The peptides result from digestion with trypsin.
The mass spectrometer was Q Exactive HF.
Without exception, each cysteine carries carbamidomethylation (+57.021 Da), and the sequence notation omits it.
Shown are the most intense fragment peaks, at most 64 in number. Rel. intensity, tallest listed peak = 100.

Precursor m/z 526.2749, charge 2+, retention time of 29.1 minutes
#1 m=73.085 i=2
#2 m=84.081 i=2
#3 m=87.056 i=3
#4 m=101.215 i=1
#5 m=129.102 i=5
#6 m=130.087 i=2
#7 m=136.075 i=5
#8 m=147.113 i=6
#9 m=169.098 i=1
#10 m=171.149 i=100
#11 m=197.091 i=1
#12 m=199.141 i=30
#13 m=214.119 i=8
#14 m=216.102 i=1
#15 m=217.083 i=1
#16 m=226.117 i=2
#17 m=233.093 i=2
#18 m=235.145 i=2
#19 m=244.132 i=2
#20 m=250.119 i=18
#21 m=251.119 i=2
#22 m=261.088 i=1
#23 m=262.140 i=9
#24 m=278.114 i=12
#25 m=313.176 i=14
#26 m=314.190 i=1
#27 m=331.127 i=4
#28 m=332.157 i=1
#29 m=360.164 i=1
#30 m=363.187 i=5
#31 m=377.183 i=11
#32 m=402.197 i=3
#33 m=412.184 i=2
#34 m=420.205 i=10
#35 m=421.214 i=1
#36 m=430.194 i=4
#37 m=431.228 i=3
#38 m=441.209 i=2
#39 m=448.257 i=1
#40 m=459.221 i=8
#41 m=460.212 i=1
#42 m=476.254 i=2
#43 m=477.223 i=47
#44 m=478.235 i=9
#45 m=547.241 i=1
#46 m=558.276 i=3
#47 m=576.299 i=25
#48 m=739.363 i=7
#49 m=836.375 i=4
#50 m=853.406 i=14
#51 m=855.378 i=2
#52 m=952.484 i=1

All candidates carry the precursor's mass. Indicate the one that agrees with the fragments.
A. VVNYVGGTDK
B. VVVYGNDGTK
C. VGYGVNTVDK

Chosen: A (VVNYVGGTDK). In terms of matched b and y ions, the counts are 11 for A, 5 for B and 6 for C.

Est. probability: 0.99
Interpreted peaks:
mz,ion
147.113,y1
262.140,y2
363.187,y3
420.205,y4
477.223,y5
576.299,y6
739.363,y7
853.406,y8
952.484,y9
199.141,b2
476.254,b4
129.102,y1-H2O
130.087,y1-NH3
244.132,y2-H2O
402.197,y4-H2O
460.212,y5-NH3
836.375,y8-NH3
459.221,b4-NH3
171.149,a2
448.257,a4
214.119,VN internal
217.083,TD internal
250.119,NY-CO internal
278.114,NY internal
331.127,GGTD internal
377.183,VNY internal
84.081,K-NH3 immonium
87.056,N immonium
136.075,Y immonium